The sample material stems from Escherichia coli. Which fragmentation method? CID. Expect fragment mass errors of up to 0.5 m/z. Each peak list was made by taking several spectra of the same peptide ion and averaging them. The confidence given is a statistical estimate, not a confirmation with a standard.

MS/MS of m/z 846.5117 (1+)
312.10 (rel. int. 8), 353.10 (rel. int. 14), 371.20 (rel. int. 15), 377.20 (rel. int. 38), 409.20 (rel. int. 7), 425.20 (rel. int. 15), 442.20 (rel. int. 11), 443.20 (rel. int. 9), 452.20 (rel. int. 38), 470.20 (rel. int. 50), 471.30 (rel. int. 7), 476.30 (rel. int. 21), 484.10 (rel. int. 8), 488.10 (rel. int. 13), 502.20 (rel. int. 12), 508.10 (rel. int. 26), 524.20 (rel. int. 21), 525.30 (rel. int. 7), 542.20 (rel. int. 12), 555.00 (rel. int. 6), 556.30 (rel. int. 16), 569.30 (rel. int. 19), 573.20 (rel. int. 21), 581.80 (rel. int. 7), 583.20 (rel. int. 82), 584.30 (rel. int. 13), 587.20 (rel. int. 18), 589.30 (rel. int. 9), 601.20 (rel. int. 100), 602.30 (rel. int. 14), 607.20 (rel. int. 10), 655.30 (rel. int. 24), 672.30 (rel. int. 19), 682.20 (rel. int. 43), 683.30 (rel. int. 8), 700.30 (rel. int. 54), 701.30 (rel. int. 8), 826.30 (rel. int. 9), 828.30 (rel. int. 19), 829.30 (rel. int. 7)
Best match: SGLLVMVK
Certainty: 0.99
PTMs: none; Molecular formula: C38H71N9O10S; Theoretical neutral mass: 845.5045 Da; From protein: Glutamine-binding periplasmic protein (glnH, P0AEQ3); Order not fixed by the main ion series: S1-L3
Ions assigned: 377.20 (y(3)+), 476.30 (y(4)+), 589.30 (y(5)+), 371.20 (b(4)+), 470.20 (b(5)+), 601.20 (b(6)+), 700.30 (b(7)+), 353.10 (b(4)-H2O+), 452.20 (b(5)-H2O+), 583.20 (b(6)-H2O+), 682.20 (b(7)-H2O+), 442.20 (a(5)+), 573.20 (a(6)+), 672.30 (a(7)+), 471.30 (b(5)+ isotope), 584.30 (b(6)-H2O+ isotope), 602.30 (b(6)+ isotope), 683.30 (b(7)-H2O+ isotope), 701.30 (b(7)+ isotope)